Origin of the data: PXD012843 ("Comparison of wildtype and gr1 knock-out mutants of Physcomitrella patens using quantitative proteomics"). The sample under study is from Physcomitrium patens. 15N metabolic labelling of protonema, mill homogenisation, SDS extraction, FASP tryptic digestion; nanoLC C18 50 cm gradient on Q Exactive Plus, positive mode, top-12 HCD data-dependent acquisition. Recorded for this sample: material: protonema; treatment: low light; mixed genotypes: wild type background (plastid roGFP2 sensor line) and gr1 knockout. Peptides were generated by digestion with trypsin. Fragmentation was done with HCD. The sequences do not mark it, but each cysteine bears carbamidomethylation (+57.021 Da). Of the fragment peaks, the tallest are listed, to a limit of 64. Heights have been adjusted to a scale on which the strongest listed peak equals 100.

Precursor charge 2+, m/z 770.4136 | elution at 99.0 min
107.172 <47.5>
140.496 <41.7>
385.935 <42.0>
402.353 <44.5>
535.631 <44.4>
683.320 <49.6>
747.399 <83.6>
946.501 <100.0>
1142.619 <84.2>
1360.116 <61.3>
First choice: AAGPTPVGAAPGSPYVK (confidence 0.60); alternatively other (confidence 0.40)
Annotated peaks: 946.501 (y_10), 1142.619 (y_12), 747.399 (y_7)